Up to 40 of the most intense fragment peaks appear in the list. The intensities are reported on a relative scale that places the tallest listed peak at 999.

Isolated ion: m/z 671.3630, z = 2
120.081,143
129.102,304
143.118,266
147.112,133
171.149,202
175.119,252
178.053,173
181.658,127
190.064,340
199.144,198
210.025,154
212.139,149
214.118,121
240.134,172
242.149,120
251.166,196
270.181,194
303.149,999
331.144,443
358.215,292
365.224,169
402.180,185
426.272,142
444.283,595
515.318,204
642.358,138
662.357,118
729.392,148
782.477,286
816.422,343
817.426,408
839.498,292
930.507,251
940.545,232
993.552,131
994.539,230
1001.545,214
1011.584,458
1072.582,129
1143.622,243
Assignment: [Carbamidomethyl]-C[Carbamidomethyl]LATGPGIAPTVK
Conf.: moderate
Not ruled out: -
Peak identities: y_1-H2O (129.102) | y_1 (147.112) | a_1 (190.064) | int(GIA) (242.149) | a_2 (303.149) | b_2 (331.144) | b_3 (402.180) | y_4-H2O (426.272) | y_4 (444.283) | y_5 (515.318) | parent-H2O++ (662.357) | y_8 (782.477) | y_9 (839.498) | y_10 (940.545) | y_11 (1011.584)

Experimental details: The sample originates from Mus musculus. The sample: material: keratinocytes; genotype: Cre-inducible TurboID-MAP3K1 transgenic. Proteins were digested with trypsin. Mass spectrometer: Orbitrap Eclipse. Fragmentation method: HCD.